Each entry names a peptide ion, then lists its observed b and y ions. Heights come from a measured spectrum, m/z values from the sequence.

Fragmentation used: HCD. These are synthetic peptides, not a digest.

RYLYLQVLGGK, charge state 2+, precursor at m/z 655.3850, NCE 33
m/z: 147.113 abundance: 0.24 id: y1
m/z: 204.134 abundance: 0.41 id: y2
m/z: 261.156 abundance: 1.00 id: y3
m/z: 320.172 abundance: 0.03 id: b2
m/z: 355.205 abundance: 0.14 id: b5(2+)
m/z: 374.240 abundance: 0.57 id: y4
m/z: 419.235 abundance: 0.13 id: b6(2+)
m/z: 433.256 abundance: 0.07 id: b3
m/z: 468.769 abundance: 0.08 id: b7(2+)
m/z: 473.308 abundance: 0.18 id: y5
m/z: 596.319 abundance: 0.29 id: b4
m/z: 601.367 abundance: 0.05 id: y6
m/z: 709.403 abundance: 0.37 id: b5
m/z: 714.451 abundance: 0.05 id: y7
m/z: 837.462 abundance: 0.84 id: b6
m/z: 877.514 abundance: 0.04 id: y8
m/z: 936.530 abundance: 0.72 id: b7
m/z: 990.598 abundance: 0.02 id: y9
m/z: 1049.614 abundance: 0.47 id: b8
m/z: 1106.636 abundance: 0.27 id: b9
m/z: 1153.662 abundance: 0.03 id: y10
m/z: 1163.657 abundance: 0.19 id: b10

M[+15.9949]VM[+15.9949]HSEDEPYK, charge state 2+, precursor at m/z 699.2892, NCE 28
m/z: 147.113 abundance: 0.38 id: y1
m/z: 247.111 abundance: 0.31 id: b2
m/z: 310.176 abundance: 0.18 id: y2
m/z: 394.146 abundance: 0.25 id: b3
m/z: 407.229 abundance: 1.00 id: y3
m/z: 431.657 abundance: 0.04 id: b7(2+)
m/z: 496.178 abundance: 0.13 id: b8(2+)
m/z: 502.720 abundance: 0.13 id: y8(2+)
m/z: 531.205 abundance: 0.14 id: b4
m/z: 536.271 abundance: 0.71 id: y4
m/z: 544.705 abundance: 0.14 id: b9(2+)
m/z: 576.237 abundance: 0.52 id: y9(2+)
m/z: 618.237 abundance: 0.07 id: b5
m/z: 625.772 abundance: 0.15 id: y10(2+)
m/z: 651.298 abundance: 0.16 id: y5
m/z: 747.280 abundance: 0.13 id: b6
m/z: 780.341 abundance: 0.14 id: y6
m/z: 862.307 abundance: 0.58 id: b7
m/z: 867.373 abundance: 0.48 id: y7
m/z: 991.350 abundance: 0.72 id: b8
m/z: 1004.432 abundance: 0.59 id: y8
m/z: 1151.467 abundance: 0.29 id: y9
m/z: 1251.466 abundance: 0.14 id: b10

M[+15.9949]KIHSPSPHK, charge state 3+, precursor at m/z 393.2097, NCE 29
m/z: 147.113 abundance: 0.62 id: y1
m/z: 263.644 abundance: 0.39 id: b4(2+)
m/z: 276.138 abundance: 0.08 id: b2
m/z: 283.158 abundance: 0.49 id: y5(2+)
m/z: 284.172 abundance: 0.33 id: y2
m/z: 307.160 abundance: 0.35 id: b5(2+)
m/z: 326.674 abundance: 0.24 id: y6(2+)
m/z: 381.224 abundance: 0.98 id: y3
m/z: 389.222 abundance: 0.24 id: b3
m/z: 395.204 abundance: 0.07 id: y7(2+)
m/z: 447.729 abundance: 0.08 id: b8(2+)
m/z: 451.746 abundance: 0.09 id: y8(2+)
m/z: 468.257 abundance: 0.32 id: y4
m/z: 516.258 abundance: 0.22 id: b9(2+)
m/z: 526.281 abundance: 0.29 id: b4
m/z: 565.309 abundance: 1.00 id: y5
m/z: 613.313 abundance: 0.08 id: b5
m/z: 652.341 abundance: 0.45 id: y6
m/z: 797.397 abundance: 0.06 id: b7

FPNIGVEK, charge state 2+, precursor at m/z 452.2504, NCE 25
m/z: 147.113 abundance: 0.04 id: y1
m/z: 245.128 abundance: 0.07 id: b2
m/z: 276.155 abundance: 0.02 id: y2
m/z: 330.190 abundance: 0.01 id: y6(2+)
m/z: 359.171 abundance: 0.02 id: b3
m/z: 375.224 abundance: 0.01 id: y3
m/z: 378.716 abundance: 1.00 id: y7(2+)
m/z: 432.245 abundance: 0.09 id: y4
m/z: 472.255 abundance: 0.02 id: b4
m/z: 529.277 abundance: 0.01 id: b5
m/z: 545.329 abundance: 0.05 id: y5
m/z: 628.345 abundance: 0.02 id: b6
m/z: 659.372 abundance: 0.25 id: y6
m/z: 756.425 abundance: 0.31 id: y7

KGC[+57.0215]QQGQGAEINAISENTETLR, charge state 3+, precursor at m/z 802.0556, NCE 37
m/z: 175.119 abundance: 0.17 id: y1
m/z: 186.124 abundance: 0.01 id: b2
m/z: 288.203 abundance: 0.05 id: y2
m/z: 301.639 abundance: 0.01 id: b5(2+)
m/z: 330.150 abundance: 0.02 id: b6(2+)
m/z: 346.154 abundance: 0.03 id: b3
m/z: 389.251 abundance: 0.13 id: y3
m/z: 394.179 abundance: 0.03 id: b7(2+)
m/z: 422.690 abundance: 0.13 id: b8(2+)
m/z: 458.209 abundance: 0.06 id: b9(2+)
m/z: 474.213 abundance: 0.04 id: b4
m/z: 518.293 abundance: 0.07 id: y4
m/z: 522.730 abundance: 0.05 id: b10(2+)
m/z: 531.775 abundance: 0.01 id: y9(2+)
m/z: 579.272 abundance: 0.02 id: b11(2+)
m/z: 602.271 abundance: 0.07 id: b5
m/z: 619.341 abundance: 0.09 id: y5
m/z: 636.294 abundance: 0.01 id: b12(2+)
m/z: 659.293 abundance: 0.07 id: b6
m/z: 671.812 abundance: 0.17 id: b13(2+)
m/z: 733.384 abundance: 0.23 id: y6
m/z: 787.352 abundance: 0.16 id: b7
m/z: 844.373 abundance: 0.16 id: b8
m/z: 862.427 abundance: 0.18 id: y7
m/z: 915.410 abundance: 0.19 id: b9
m/z: 949.458 abundance: 1.00 id: y8
m/z: 1044.453 abundance: 0.44 id: b10
m/z: 1062.543 abundance: 0.35 id: y9
m/z: 1133.580 abundance: 0.14 id: y10
m/z: 1157.537 abundance: 0.08 id: b11
m/z: 1247.623 abundance: 0.16 id: y11
m/z: 1271.580 abundance: 0.02 id: b12
m/z: 1342.617 abundance: 0.04 id: b13
m/z: 1360.707 abundance: 0.02 id: y12
m/z: 1455.701 abundance: 0.01 id: b14

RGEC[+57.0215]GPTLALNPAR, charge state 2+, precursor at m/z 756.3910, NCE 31
m/z: 175.119 abundance: 0.97 id: y1
m/z: 343.172 abundance: 0.24 id: b3
m/z: 343.209 abundance: 0.24 id: y3
m/z: 457.252 abundance: 0.06 id: y4
m/z: 471.727 abundance: 0.18 id: b9(2+)
m/z: 503.203 abundance: 0.06 id: b4
m/z: 560.225 abundance: 0.07 id: b5
m/z: 585.290 abundance: 0.05 id: b11(2+)
m/z: 641.373 abundance: 0.05 id: y6
m/z: 754.457 abundance: 0.07 id: y7
m/z: 758.325 abundance: 0.06 id: b7
m/z: 871.409 abundance: 0.15 id: b8
m/z: 942.446 abundance: 0.31 id: b9
m/z: 952.557 abundance: 0.15 id: y9
m/z: 1009.579 abundance: 0.18 id: y10
m/z: 1055.530 abundance: 0.29 id: b10
m/z: 1169.573 abundance: 1.00 id: b11
m/z: 1298.652 abundance: 0.05 id: y12
m/z: 1337.663 abundance: 0.44 id: b13
m/z: 1355.674 abundance: 0.31 id: y13

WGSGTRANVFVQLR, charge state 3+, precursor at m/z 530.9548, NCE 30
m/z: 175.119 abundance: 0.07 id: y1
m/z: 244.108 abundance: 0.03 id: b2
m/z: 258.169 abundance: 0.01 id: y4(2+)
m/z: 288.203 abundance: 0.01 id: y2
m/z: 331.140 abundance: 0.01 id: b3
m/z: 331.703 abundance: 0.02 id: y5(2+)
m/z: 415.699 abundance: 0.01 id: b8(2+)
m/z: 416.262 abundance: 0.07 id: y3
m/z: 515.330 abundance: 0.12 id: y4
m/z: 551.828 abundance: 0.01 id: y9(2+)
m/z: 602.352 abundance: 0.03 id: y10(2+)
m/z: 630.862 abundance: 0.13 id: y11(2+)
m/z: 662.398 abundance: 0.10 id: y5
m/z: 674.378 abundance: 0.35 id: y12(2+)
m/z: 702.889 abundance: 1.00 id: y13(2+)
m/z: 708.873 abundance: 0.01 id: b13(2+)
m/z: 761.467 abundance: 0.02 id: y6
m/z: 830.390 abundance: 0.01 id: b8
m/z: 875.510 abundance: 0.01 id: y7
m/z: 929.459 abundance: 0.01 id: b9
m/z: 946.547 abundance: 0.01 id: y8

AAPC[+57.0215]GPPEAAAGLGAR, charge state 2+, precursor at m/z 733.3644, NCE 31
m/z: 143.081 abundance: 0.02 id: b2
m/z: 175.119 abundance: 0.06 id: y1
m/z: 240.134 abundance: 0.06 id: b3
m/z: 303.178 abundance: 0.04 id: y3
m/z: 456.749 abundance: 0.04 id: y10(2+)
m/z: 457.186 abundance: 0.04 id: b5
m/z: 473.283 abundance: 0.04 id: y5
m/z: 505.275 abundance: 0.34 id: y11(2+)
m/z: 533.786 abundance: 0.04 id: y12(2+)
m/z: 544.320 abundance: 0.03 id: y6
m/z: 613.801 abundance: 0.12 id: y13(2+)
m/z: 615.357 abundance: 0.07 id: y7
m/z: 662.327 abundance: 1.00 id: y14(2+)
m/z: 686.394 abundance: 0.06 id: y8
m/z: 697.846 abundance: 0.07 id: y15(2+)
m/z: 815.437 abundance: 0.04 id: y9
m/z: 912.490 abundance: 0.17 id: y10
m/z: 1009.543 abundance: 0.28 id: y11
m/z: 1066.564 abundance: 0.43 id: y12
m/z: 1220.573 abundance: 0.05 id: b14
m/z: 1226.595 abundance: 0.10 id: y13

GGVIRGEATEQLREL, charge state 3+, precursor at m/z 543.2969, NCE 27
m/z: 115.050 abundance: 0.05 id: b2
m/z: 132.102 abundance: 0.09 id: y1
m/z: 214.119 abundance: 0.13 id: b3
m/z: 242.156 abundance: 0.01 id: b5(2+)
m/z: 261.145 abundance: 0.03 id: y2
m/z: 265.668 abundance: 0.02 id: y4(2+)
m/z: 327.203 abundance: 0.02 id: b4
m/z: 329.698 abundance: 0.08 id: y5(2+)
m/z: 335.188 abundance: 0.04 id: b7(2+)
m/z: 370.706 abundance: 0.05 id: b8(2+)
m/z: 394.219 abundance: 0.05 id: y6(2+)
m/z: 417.246 abundance: 0.42 id: y3
m/z: 421.230 abundance: 0.15 id: b9(2+)
m/z: 444.743 abundance: 0.09 id: y7(2+)
m/z: 480.261 abundance: 0.01 id: y8(2+)
m/z: 483.304 abundance: 0.10 id: b5
m/z: 485.751 abundance: 0.11 id: b10(2+)
m/z: 530.330 abundance: 0.77 id: y4
m/z: 540.325 abundance: 0.02 id: b6
m/z: 549.781 abundance: 0.06 id: b11(2+)
m/z: 606.323 abundance: 0.02 id: b12(2+)
m/z: 651.344 abundance: 0.14 id: y11(2+)
m/z: 658.388 abundance: 1.00 id: y5
m/z: 669.368 abundance: 0.28 id: b7
m/z: 684.373 abundance: 0.14 id: b13(2+)
m/z: 707.886 abundance: 0.52 id: y12(2+)
m/z: 740.405 abundance: 0.52 id: b8
m/z: 748.894 abundance: 0.24 id: b14(2+)
m/z: 757.420 abundance: 0.15 id: y13(2+)
m/z: 785.931 abundance: 0.01 id: y14(2+)
m/z: 787.431 abundance: 0.45 id: y6
m/z: 841.453 abundance: 0.26 id: b9
m/z: 888.479 abundance: 0.11 id: y7
m/z: 959.516 abundance: 0.04 id: y8
m/z: 970.495 abundance: 0.14 id: b10
m/z: 1098.554 abundance: 0.04 id: b11
m/z: 1145.580 abundance: 0.01 id: y10

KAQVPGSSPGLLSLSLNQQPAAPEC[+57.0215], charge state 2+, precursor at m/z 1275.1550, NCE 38
m/z: 179.048 abundance: 0.19 id: y1
m/z: 200.139 abundance: 0.04 id: b2
m/z: 308.091 abundance: 0.12 id: y2
m/z: 328.198 abundance: 0.04 id: b3
m/z: 405.144 abundance: 1.00 id: y3
m/z: 427.266 abundance: 0.17 id: b4
m/z: 476.181 abundance: 0.18 id: y4
m/z: 611.843 abundance: 0.01 id: b13(2+)
m/z: 644.271 abundance: 0.16 id: y6
m/z: 668.385 abundance: 0.04 id: b14(2+)
m/z: 755.405 abundance: 0.08 id: b8
m/z: 852.457 abundance: 0.01 id: b9
m/z: 1022.563 abundance: 0.05 id: b11
m/z: 1135.647 abundance: 0.06 id: b12
m/z: 1222.679 abundance: 0.03 id: b13
m/z: 1335.763 abundance: 0.02 id: b14
m/z: 1422.795 abundance: 0.02 id: b15